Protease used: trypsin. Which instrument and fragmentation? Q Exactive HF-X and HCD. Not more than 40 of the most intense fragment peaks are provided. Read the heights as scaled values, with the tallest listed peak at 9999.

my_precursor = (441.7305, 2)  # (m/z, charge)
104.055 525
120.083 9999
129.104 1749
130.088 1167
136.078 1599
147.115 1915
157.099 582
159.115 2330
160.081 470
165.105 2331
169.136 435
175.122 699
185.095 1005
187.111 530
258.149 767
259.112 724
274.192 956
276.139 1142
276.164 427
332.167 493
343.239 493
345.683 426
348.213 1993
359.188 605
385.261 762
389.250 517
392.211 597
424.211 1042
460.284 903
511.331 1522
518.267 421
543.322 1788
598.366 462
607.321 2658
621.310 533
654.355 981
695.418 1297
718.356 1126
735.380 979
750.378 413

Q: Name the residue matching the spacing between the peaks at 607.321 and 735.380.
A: The gap amounts to 128.059; the matching residue is glutamine (Q) at residue mass 128.059.

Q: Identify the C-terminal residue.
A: It is lysine (K).

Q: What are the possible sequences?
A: FQM[Oxidation]ALEK (0.99)

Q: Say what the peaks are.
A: Imm-M (104.055), Imm-F (120.083), y1-H2O (129.104), y1-NH3 (130.088), y1 (147.115), y2-H2O (258.149), b2-NH3 (259.112), b2 (276.139), internal-M[Oxidation]AL (332.167), y6-H2O²⁺ (359.188), y3 (389.250), y4 (460.284), y5-CH4SO (543.322), y5 (607.321), y6-NH3 (718.356), y6 (735.380)

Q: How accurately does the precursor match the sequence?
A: Calculation gives m/z 441.7231, hence an error of +16.7 ppm.

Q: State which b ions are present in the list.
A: b2.

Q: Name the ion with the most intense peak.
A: The identity of the m/z 120.083 peak is Imm-F: the immonium ion of phenylalanine.